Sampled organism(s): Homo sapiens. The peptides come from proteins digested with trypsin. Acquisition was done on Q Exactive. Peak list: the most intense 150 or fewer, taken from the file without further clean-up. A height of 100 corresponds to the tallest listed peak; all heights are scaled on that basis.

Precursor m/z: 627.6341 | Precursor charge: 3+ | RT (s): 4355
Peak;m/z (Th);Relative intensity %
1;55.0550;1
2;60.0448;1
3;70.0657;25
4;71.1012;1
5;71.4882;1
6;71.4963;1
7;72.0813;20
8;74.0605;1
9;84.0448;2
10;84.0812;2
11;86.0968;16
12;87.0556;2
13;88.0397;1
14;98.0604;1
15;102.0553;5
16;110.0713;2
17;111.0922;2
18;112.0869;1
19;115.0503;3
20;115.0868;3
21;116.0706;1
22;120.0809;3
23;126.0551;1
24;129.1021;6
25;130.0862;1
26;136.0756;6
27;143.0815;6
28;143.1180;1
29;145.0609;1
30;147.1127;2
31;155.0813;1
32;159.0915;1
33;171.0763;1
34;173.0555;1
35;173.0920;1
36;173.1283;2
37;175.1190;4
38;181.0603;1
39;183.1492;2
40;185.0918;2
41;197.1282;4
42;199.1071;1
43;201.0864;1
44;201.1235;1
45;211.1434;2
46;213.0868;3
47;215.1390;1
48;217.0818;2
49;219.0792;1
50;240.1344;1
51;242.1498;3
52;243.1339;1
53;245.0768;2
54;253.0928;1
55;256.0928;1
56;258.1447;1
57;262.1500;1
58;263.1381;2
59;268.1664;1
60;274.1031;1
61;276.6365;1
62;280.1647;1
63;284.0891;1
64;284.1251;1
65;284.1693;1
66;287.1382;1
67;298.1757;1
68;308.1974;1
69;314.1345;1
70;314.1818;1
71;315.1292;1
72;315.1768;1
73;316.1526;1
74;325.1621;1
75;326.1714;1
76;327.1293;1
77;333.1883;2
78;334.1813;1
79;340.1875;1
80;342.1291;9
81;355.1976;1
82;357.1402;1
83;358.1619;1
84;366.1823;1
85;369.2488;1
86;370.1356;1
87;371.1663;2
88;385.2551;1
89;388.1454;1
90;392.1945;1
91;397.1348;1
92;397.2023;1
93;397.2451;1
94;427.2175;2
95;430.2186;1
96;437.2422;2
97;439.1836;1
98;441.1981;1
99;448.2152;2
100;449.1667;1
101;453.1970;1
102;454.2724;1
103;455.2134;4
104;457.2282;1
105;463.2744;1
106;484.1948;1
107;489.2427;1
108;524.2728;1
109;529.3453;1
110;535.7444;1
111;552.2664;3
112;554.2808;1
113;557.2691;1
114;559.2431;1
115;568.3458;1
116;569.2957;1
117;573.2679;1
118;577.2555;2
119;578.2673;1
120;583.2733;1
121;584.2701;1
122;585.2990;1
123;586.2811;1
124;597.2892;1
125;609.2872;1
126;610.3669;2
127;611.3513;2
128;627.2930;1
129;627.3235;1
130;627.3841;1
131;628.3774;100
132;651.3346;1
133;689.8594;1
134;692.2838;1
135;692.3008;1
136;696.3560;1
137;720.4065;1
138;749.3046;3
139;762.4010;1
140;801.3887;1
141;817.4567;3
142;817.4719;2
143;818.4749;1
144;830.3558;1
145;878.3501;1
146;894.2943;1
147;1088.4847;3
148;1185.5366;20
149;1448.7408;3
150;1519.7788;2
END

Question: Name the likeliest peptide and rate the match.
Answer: AAVPDEIPPLEGDEDASR [confident, 99%]

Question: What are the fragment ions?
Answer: S immonium = 60.0448, P immonium = 70.0657, V immonium = 72.0813, E-H2O immonium = 84.0448, L/I immonium = 86.0968, D immonium = 88.0397, E immonium = 102.0553, R-NH3 immonium = 112.0869, a2 = 115.0868, b2 = 143.0815, internal-GD-CO = 145.0609, internal-GD = 173.0555, y1 = 175.1190, internal-IP-CO = 183.1492, internal-PD-CO = 185.0918, internal-VP = 197.1282, internal-IP = 211.1434, internal-PD = 213.0868, internal-EI-CO = 215.1390, internal-DE-CO = 217.0818, b3 = 242.1498, internal-EI = 243.1339, internal-DE = 245.0768, internal-DAS-H2O = 256.0928, y2 = 262.1500, internal-AVP = 268.1664, internal-DAS = 274.1031, internal-IPP = 308.1974, y3-H2O = 315.1768, y3 = 333.1883, internal-EIP = 340.1875, internal-PDE = 342.1291, internal-DEI = 358.1619, internal-EIPP = 437.2422, internal-VPDE = 441.1981, y4 = 448.2152, internal-PDEI = 455.2134, y10-H2O^2+ = 535.7444, internal-PDEIP = 552.2664, y5-H2O = 559.2431, y5 = 577.2555, b6 = 583.2733, y11-H2O^2+ = 584.2701, internal-PPLEGD = 609.2872, y6 = 692.2838, b7 = 696.3560, y7 = 749.3046, y8 = 878.3501, y10 = 1088.4847, y11 = 1185.5366